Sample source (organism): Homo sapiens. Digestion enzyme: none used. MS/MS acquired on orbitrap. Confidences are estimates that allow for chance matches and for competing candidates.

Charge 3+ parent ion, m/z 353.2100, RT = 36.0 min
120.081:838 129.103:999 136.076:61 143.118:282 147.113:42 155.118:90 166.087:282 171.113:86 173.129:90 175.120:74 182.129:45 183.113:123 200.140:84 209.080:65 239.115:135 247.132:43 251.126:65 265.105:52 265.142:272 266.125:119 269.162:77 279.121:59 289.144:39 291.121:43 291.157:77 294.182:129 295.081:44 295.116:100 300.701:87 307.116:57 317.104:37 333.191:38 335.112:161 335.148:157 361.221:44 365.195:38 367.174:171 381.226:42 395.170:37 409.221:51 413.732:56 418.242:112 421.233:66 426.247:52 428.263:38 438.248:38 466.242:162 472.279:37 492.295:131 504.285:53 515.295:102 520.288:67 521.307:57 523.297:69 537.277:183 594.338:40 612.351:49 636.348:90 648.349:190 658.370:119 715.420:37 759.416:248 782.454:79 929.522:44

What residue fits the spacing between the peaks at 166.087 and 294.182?
The spacing of 128.095 matches lysine (K), whose residue mass is 128.095.

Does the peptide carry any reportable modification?
None to report.

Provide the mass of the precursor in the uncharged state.
Applying (m/z − 1.00728) × 3 yields 1056.608 Da.

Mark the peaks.
F immonium 120.081, y1 166.087, b2-H2O 182.129, b2-NH3 183.113, b2 200.140, b5++ 269.162, y2 294.182, b6++ 333.191, internal HQV 365.195, internal THQ 367.174, internal AVTH 409.221, y7-NH3++ 421.233, internal VTHQ 466.242, y4-NH3 504.285, b5-NH3 520.288, y4 521.307, b6-NH3 648.349, y5 658.370, y6 759.416, y8 929.522

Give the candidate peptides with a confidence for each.
KAVTHQVKF
Confidence in the match: near certain, 99%
Competing matches: none close